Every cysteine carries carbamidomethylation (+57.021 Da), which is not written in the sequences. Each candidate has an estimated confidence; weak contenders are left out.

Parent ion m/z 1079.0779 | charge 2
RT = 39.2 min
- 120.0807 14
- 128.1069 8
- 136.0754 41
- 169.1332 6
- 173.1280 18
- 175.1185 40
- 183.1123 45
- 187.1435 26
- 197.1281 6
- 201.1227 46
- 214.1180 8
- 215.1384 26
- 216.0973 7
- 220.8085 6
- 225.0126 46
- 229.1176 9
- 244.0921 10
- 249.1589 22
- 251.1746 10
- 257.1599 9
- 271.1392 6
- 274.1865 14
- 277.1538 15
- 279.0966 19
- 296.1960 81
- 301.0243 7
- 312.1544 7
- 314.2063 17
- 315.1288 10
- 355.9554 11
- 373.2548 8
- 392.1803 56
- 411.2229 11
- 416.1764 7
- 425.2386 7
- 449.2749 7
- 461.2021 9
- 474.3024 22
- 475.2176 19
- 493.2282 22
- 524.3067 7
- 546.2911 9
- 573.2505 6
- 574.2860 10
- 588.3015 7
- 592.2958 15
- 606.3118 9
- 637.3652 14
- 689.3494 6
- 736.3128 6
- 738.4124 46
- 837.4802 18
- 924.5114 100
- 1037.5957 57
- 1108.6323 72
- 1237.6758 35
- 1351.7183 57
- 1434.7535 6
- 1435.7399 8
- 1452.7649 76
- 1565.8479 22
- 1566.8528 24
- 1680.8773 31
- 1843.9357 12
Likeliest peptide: VTLYDLTNEAISVTYTVVR (almost certain, 99%)
Modified residues: none; Molecular formula: C97H157N23O32; Precursor mass error: +2.2 ppm; Matched intensity: 84%; Bond coverage: 17 of 18; Protein match: Hypothetical cytochrome protein (KSMBR1_0333, Q1Q4U6); Organism: Kuenenia stuttgartiensis; Precursor neutral mass: 2156.141 Da
Assigned peaks: 136.0754 is immonium Y | 173.1280 is a2 | 175.1185 is y1 | 183.1123 is b2-18 | 187.1435 is int(TL-28) | 197.1281 is int(TL-18) | 201.1227 is b2 | 215.1384 is int(TL) | 216.0973 is int(TN) | 229.1176 is int(DL) | 244.0921 is int(NE) | 249.1589 is int(LY-28) | 257.1599 is y2-17 | 274.1865 is y2 | 277.1538 is int(LY) | 279.0966 is int(YD) | 296.1960 is b3-18 | 314.2063 is b3 | 315.1288 is int(NEA) | 373.2548 is y3 | 392.1803 is int(LYD) | 416.1764 is int(TNEA) | 474.3024 is y4 | 493.2282 is int(TLYD) | 574.2860 is b5-18 | 592.2958 is b5 | 637.3652 is y5 | 738.4124 is y6 | 837.4802 is y7 | 924.5114 is y8 | 1037.5957 is y9 | 1108.6323 is y10 | 1237.6758 is y11 | 1351.7183 is y12 | 1434.7535 is y13-18 | 1435.7399 is y13-17 | 1452.7649 is y13 | 1565.8479 is y14 | 1566.8528 is y14 M+1 | 1680.8773 is y15 | 1843.9357 is y16

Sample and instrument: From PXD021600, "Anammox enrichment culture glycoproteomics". Species in the dataset: Candidatus Kuenenia stuttgartensis and Candidatus Brocadia sapporoensis. The study characterises the surface-layer protein glycosylation of anammox bacteria, mainly Ca. Kuenenia stuttgartiensis, using a new untargeted glycoproteomics approach that bins glycan masses from high-resolution shotgun proteomics data. Enrichment culture biomass and a gel-isolated putative surface-layer protein of Ca. Brocadia sapporoensis were analysed. Experimental condition: material: enrichment culture biomass. Peptides were generated by digestion with trypsin. Note that the data were acquired on Q Exactive with HCD fragmentation.